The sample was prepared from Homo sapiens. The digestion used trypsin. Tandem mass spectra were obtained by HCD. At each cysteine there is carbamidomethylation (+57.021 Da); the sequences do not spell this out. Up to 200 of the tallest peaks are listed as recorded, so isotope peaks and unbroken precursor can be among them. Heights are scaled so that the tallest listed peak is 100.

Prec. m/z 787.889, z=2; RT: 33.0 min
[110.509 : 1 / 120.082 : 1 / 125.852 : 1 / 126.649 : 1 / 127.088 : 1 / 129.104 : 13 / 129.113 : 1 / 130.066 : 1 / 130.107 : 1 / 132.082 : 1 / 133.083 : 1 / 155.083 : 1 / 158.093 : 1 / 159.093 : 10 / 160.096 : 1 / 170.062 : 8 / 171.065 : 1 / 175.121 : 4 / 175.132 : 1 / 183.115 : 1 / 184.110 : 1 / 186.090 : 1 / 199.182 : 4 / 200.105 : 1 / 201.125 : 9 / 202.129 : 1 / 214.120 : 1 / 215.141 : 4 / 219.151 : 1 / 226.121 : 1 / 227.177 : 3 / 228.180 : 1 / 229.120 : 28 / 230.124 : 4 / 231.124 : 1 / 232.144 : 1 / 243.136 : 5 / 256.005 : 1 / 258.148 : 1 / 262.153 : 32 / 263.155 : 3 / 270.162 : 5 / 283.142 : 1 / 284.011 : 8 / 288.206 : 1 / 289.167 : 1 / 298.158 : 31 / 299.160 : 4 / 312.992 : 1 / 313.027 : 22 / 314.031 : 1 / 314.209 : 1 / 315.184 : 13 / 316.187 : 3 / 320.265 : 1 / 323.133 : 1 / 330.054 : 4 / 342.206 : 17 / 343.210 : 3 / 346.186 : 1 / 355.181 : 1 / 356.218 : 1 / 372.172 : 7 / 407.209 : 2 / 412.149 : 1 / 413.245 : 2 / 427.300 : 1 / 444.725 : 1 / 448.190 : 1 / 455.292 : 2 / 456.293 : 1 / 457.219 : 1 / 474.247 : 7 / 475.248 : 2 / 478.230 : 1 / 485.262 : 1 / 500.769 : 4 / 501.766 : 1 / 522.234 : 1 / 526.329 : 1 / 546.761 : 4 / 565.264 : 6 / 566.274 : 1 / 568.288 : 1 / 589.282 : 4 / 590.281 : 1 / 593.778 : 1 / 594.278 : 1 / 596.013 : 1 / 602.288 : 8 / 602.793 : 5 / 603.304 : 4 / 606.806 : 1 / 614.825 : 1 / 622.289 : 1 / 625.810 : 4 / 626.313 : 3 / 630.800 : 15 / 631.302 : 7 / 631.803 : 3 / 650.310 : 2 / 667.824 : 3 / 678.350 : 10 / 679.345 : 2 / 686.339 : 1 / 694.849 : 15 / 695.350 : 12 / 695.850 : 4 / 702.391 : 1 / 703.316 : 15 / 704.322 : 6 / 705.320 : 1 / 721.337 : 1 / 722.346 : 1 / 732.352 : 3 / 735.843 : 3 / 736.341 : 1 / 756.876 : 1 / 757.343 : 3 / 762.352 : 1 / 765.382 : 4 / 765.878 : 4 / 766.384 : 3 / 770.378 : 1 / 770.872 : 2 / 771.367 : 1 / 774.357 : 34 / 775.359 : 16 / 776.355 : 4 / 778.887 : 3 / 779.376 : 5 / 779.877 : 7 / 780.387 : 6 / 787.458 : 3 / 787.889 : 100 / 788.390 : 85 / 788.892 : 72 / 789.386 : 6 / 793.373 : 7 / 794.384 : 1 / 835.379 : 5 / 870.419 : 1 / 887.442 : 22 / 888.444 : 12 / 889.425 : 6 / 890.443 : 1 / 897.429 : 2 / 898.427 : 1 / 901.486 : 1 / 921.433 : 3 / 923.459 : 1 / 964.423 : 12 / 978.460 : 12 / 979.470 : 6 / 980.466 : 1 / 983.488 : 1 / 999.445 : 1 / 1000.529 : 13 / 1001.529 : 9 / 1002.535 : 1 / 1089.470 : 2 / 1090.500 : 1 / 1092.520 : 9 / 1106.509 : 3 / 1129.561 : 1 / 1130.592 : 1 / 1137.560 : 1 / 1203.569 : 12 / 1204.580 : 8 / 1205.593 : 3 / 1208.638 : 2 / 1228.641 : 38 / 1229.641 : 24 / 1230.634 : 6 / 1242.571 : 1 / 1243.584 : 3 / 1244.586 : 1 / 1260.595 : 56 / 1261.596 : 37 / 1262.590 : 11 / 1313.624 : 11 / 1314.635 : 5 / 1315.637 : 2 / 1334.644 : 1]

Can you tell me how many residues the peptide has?
Residue count: 14.

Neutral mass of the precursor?
It comes to 1573.763 Da, via (m/z − 1.00728) × 2.

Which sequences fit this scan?
WKGPQGQDLSTDSR
Est. probability: 99%

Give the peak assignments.
| m/z | ion |
|---|---|
| 175.12 | y(1) |
| 262.15 | y(2) |
| 478.23 | y(4) |
| 565.26 | y(5) |
| 678.35 | y(6) |
| 793.37 | y(7) |
| 921.43 | y(8) |
| 978.46 | y(9) |
| 1106.51 | y(10) |
| 1203.57 | y(11) |
| 602.29 | y(11)^2 |
| 1260.60 | y(12) |
| 630.80 | y(12)^2 |
| 694.85 | y(13)^2 |
| 315.18 | b(2) |
| 897.43 | b(8) |
| 1313.62 | b(12) |
| 158.09 | y(1)-NH3 |
| 593.78 | y(11)-NH3^2 |
| 1242.57 | y(12)-H2O |
| 622.29 | y(12)-NH3^2 |
| 686.34 | y(13)-NH3^2 |
| 298.16 | b(2)-NH3 |
| 355.18 | b(3)-NH3 |
| 765.38 | b(7)-NH3 |
| 778.89 | precursor-H2O^2 |
| 779.38 | precursor-NH3^2 |
| 787.89 | precursor^2 |
| 127.09 | internal GP-CO |
| 155.08 | internal GP |
| 183.12 | internal LS-H2O |
| 186.09 | internal QG |
| 201.13 | internal LS |
| 226.12 | internal PQ |
| 229.12 | internal DL |
| 283.14 | internal GPQ |
| 159.09 | immonium W |
| 160.10 | immonium W 13C |
| 202.13 | internal LS 13C |
| 230.12 | internal DL 13C |
| 263.16 | y(2) 13C |
| 299.16 | b(2)-NH3 13C |
| 316.19 | b(2) 13C |
| 594.28 | y(11)-NH3^2 13C |
| 602.79 | y(11)^2 13C |
| 631.30 | y(12)^2 13C |
| 631.80 | y(12)^2 13C2 |
| 695.35 | y(13)^2 13C |
| 695.85 | y(13)^2 13C2 |
| 766.38 | b(7)-NH3 13C |
| 779.88 | precursor-NH3^2 13C |
| 788.39 | precursor^2 13C |
| 788.89 | precursor^2 13C2 |
| 789.39 | precursor^2 13C3 |
| 898.43 | b(8) 13C |
| 979.47 | y(9) 13C |
| 980.47 | y(9) 13C2 |
| 1204.58 | y(11) 13C |
| 1205.59 | y(11) 13C2 |
| 1261.60 | y(12) 13C |
| 1262.59 | y(12) 13C2 |
| 1314.64 | b(12) 13C |
| 1315.64 | b(12) 13C2 |